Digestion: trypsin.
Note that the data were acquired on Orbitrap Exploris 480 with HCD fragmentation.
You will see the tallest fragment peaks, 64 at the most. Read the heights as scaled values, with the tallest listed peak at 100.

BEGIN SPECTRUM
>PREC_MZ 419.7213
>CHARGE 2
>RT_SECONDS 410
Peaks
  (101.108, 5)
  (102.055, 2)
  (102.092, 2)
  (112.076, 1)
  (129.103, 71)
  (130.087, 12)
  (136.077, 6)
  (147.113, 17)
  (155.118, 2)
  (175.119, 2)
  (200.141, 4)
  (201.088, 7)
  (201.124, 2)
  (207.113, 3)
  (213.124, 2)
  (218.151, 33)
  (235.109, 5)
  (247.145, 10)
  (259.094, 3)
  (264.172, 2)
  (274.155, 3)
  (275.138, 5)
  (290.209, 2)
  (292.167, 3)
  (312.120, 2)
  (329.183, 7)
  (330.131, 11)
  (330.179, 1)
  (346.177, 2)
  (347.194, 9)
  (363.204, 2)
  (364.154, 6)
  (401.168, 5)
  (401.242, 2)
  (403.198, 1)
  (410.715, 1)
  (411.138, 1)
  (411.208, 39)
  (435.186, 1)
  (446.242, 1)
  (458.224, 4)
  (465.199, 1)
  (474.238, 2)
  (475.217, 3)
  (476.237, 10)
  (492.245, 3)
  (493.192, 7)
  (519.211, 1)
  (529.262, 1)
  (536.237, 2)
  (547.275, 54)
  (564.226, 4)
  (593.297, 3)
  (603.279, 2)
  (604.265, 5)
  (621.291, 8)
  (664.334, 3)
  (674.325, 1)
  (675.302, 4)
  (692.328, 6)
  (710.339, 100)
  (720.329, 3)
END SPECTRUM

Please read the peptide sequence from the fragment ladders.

The precursor ion at m/z 419.7213 carries charge 2+, so its neutral mass is 837.428 Da.

Stepping through the y ions from the C-terminus, beginning from water plus a proton (19.018):
y1 147.113: +128.095 = K
y2 218.151: +71.038 = A
y3 347.194: +129.043 = E
y4 476.237: +129.043 = E
y5 547.275: +71.038 = A
y6 710.339: +163.064 = Y
Intact peptide (MH+) less the final y ion: 128.10 = K

Reading from the N-terminal end, the b series starts at a proton (1.007):
b2 292.167: +291.160 = a gap consistent with K + Y
b3 363.204: +71.037 = A
b4 492.245: +129.041 = E
b5 621.291: +129.046 = E
b6 692.328: +71.037 = A
How far from the last b ion to MH+ minus water? 128.10 = K

The matching peptide is KYAEEAK; 837.423 Da is its calculated mass.

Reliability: almost certain
Ion assignments:
m/z 147.113: y1
m/z 218.151: y2
m/z 347.194: y3
m/z 476.237: y4
m/z 547.275: y5
m/z 710.339: y6
m/z 292.167: b2
m/z 363.204: b3
m/z 492.245: b4
m/z 621.291: b5
m/z 692.328: b6
m/z 129.103: y1-H2O
m/z 130.087: y1-NH3
m/z 200.141: y2-H2O
m/z 201.124: y2-NH3
m/z 329.183: y3-H2O
m/z 458.224: y4-H2O
m/z 529.262: y5-H2O
m/z 274.155: b2-H2O
m/z 275.138: b2-NH3
m/z 346.177: b3-NH3
m/z 474.238: b4-H2O
m/z 475.217: b4-NH3
m/z 603.279: b5-H2O
m/z 604.265: b5-NH3
m/z 675.302: b6-NH3
m/z 101.108: a1
m/z 264.172: a2
m/z 593.297: a5
m/z 664.334: a6
m/z 410.715: p-H2O^2+
m/z 411.208: p-NH3^2+
m/z 201.088: internal-AE
m/z 207.113: internal-YA-CO
m/z 235.109: internal-YA
m/z 259.094: internal-EE
m/z 312.120: internal-AEE-H2O
m/z 330.131: internal-AEE
m/z 364.154: internal-YAE
m/z 401.168: internal-AEEA
m/z 493.192: internal-YAEE
m/z 102.055: imm E
m/z 136.077: imm Y